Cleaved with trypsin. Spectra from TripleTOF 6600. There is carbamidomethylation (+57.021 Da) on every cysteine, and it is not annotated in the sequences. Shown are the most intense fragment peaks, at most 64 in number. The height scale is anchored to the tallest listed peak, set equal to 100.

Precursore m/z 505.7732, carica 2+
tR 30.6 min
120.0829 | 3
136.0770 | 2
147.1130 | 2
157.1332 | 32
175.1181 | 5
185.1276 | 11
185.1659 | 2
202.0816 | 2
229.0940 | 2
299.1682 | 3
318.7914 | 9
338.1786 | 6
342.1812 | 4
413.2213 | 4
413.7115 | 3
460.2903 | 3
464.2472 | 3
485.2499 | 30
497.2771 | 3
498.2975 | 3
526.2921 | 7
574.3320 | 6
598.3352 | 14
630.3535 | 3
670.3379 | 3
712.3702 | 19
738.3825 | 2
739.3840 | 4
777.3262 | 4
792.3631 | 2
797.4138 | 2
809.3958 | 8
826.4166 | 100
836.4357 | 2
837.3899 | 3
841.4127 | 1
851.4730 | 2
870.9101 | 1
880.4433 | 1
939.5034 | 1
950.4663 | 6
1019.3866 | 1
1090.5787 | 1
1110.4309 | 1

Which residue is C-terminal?
Residue: arginine (R).

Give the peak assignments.
120.0829 (imm(F)), 136.0770 (imm(Y)), 157.1332 (a2), 175.1181 (y1), 185.1276 (b2), 229.0940 (internal NN), 299.1682 (b3), 338.1786 (y2), 413.2213 (b4), 413.7115 (y6++), 485.2499 (y3), 498.2975 (a5), 526.2921 (b5), 598.3352 (y4), 712.3702 (y5), 809.3958 (y6-NH3), 826.4166 (y6), 836.4357 (b7), 939.5034 (y7)

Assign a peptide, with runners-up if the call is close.
AINNIFYR
How sure: 99%
Lower-ranked matches: none in contention

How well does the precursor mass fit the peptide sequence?
-2.6 ppm, based on a calculated m/z of 505.7745.

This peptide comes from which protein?
Serine/threonine protein phosphatase 2A regulatory subunit (CEY00_Acc05605, A0A2R6RJK1), residues 267 to 274; it is shared, with other genes numbering 7.

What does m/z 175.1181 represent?
It is y1 at m/z 175.1181: the last residue (R), charge 1+.

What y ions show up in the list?
y1, y2, y3, y4, y5, y6 and y7.